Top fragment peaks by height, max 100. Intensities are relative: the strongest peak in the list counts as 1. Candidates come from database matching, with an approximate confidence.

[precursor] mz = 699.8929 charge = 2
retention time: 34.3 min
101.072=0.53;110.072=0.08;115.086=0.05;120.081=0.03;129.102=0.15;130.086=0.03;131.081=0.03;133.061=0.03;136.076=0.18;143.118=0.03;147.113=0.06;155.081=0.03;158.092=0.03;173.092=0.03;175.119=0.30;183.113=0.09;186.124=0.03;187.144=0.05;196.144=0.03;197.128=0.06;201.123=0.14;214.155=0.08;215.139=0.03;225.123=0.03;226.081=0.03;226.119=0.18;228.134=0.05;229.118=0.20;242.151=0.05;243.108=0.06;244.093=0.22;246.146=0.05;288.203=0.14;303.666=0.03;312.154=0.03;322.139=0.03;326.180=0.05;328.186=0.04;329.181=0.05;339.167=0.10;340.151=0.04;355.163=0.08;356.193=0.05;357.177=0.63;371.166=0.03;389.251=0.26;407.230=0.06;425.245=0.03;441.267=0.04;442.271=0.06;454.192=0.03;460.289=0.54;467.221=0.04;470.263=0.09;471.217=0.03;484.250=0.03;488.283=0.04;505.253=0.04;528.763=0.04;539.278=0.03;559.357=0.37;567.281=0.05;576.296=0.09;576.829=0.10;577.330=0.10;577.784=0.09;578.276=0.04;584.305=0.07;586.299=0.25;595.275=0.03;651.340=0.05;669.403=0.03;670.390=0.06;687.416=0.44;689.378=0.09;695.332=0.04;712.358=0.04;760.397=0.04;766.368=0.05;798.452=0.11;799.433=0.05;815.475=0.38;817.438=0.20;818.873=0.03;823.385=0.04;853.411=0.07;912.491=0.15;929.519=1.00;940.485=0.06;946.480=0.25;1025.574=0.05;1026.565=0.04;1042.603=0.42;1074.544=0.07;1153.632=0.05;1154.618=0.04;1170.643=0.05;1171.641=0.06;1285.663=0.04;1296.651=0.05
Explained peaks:
101.072  Imm-Q
155.081  internal-AT-18
158.092  y1-17
173.092  internal-AT
175.119  y1
187.144  internal-TL-28
197.128  internal-TL-18
201.123  a2
214.155  internal-QL-28
215.139  internal-TL
228.134  internal-LN
229.118  b2
242.151  internal-QL
243.108  internal-NQ
244.093  internal-DQ
288.203  y2
329.181  a3
339.167  b3-18
340.151  b3-17
356.193  internal-QLN
357.177  b3
371.166  internal-NQQ
389.251  y3
460.289  y4
470.263  b4
471.217  internal-DQLN
484.250  internal-QLNQ
559.357  y5
567.281  b5-17
576.829  y10-18^2+
577.330  y10-18^2+ isotope
584.305  b5
669.403  y6-18
670.390  y6-17
687.416  y6
695.332  b6-17
712.358  b6
798.452  y7-17
815.475  y7
912.491  y8-17
929.519  y8
1025.574  y9-17
1042.603  y9
1153.632  y10-17
Match: LDQLNQQVATLR [0.65]; or IDQLNQQVATLR [0.30]
The I/L forms fit the peaks equally well.
Neutral mass: 1397.771 Da

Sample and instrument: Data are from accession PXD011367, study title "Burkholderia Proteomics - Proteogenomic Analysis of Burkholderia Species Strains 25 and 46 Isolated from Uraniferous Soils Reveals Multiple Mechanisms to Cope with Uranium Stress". Sample origin: Burkholderia sp. H5.7(2011). The proteins were cleaved with trypsin. The data come from Q Exactive.